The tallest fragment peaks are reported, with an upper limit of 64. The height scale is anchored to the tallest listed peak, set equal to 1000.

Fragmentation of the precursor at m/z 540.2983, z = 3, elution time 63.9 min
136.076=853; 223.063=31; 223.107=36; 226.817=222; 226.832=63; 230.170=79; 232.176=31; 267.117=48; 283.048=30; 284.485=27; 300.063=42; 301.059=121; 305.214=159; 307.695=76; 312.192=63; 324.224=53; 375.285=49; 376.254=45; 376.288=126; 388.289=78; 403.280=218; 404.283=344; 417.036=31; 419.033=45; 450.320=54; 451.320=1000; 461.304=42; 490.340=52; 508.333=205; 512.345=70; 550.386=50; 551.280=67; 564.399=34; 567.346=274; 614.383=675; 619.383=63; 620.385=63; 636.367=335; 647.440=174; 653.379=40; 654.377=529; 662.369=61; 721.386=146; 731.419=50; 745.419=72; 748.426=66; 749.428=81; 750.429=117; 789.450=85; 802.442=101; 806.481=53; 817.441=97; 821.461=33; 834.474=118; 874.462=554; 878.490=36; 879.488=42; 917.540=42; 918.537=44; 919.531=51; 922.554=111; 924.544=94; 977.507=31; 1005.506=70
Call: (+304.21)-VYSYGMYK(+304.21) (99%)
Modified residues: a TMTpro tag on the N-terminus and a TMTpro tag on K8; Monoisotopic mass: 1617.8722 Da; Intensity explained: 61%; Cleavages seen: 7 of 7; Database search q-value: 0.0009; Protein match: Adventurous gliding motility protein U (agmU, Q6MMZ1); Organism: Bdellovibrio bacteriovorus
Matched peaks: 136.08 -> Y immonium | 305.21 -> intact tag | 307.70 -> y2²⁺ | 376.29 -> a1 | 404.28 -> b1 | 451.32 -> y1 | 567.35 -> b2 | 614.38 -> y2 | 636.37 -> b3-H2O | 654.38 -> b3 | 745.42 -> y3 | 789.45 -> a4 | 802.44 -> y4 | 817.44 -> b4 | 874.46 -> b5 | 977.51 -> a6 | 1005.51 -> b6

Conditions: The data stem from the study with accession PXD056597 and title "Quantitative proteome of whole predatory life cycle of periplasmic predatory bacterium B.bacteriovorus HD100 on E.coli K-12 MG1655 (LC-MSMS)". Species of origin: Bdellovibrio bacteriovorus HD100. Experimental condition: strain: HD100 and K-12 MG1655; material: cell pellet; genotype: wild type; medium: Ca/HEPES buffer. Protein digestion was performed with trypsin. Instrument | Orbitrap Fusion Lumos.